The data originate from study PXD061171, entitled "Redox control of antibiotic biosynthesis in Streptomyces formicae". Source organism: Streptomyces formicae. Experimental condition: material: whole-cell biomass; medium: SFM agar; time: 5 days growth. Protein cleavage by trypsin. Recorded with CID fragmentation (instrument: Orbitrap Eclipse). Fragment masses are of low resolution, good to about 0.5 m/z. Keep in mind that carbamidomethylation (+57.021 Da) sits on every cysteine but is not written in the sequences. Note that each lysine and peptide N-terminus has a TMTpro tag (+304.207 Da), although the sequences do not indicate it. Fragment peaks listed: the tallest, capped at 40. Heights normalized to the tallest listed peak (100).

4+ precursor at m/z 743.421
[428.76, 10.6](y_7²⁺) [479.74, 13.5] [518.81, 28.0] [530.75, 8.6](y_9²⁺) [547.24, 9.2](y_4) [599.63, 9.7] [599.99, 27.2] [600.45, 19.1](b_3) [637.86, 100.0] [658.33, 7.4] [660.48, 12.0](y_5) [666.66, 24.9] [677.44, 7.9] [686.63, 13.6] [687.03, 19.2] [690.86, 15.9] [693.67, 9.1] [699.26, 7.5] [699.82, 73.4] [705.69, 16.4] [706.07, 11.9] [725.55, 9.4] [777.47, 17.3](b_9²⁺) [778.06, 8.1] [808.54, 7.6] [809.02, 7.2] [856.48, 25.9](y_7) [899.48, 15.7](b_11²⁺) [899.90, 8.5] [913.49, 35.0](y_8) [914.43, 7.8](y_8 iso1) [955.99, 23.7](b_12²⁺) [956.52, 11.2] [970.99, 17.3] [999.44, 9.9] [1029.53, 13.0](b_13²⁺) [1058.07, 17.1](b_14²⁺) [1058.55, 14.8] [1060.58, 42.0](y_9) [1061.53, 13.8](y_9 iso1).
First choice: VPVTADAYKDEIFGPVLCVLR
Estimated confidence: 90%
Mods: only the fixed ones | Molecular formula: C124[13C]14H222N28[15N]4O37S | Matched intensity: 36% | Cleavages seen: 8 of 20 | Protein: methylmalonate-semialdehyde dehydrogenase (CoA acylating) (KY5_2882c, A0A291Q7Y1) | Taxon: Streptomyces formicae | Stretches of unproven order: V1-V3, T4-K9, D10-E11, P15-V16, C18-R21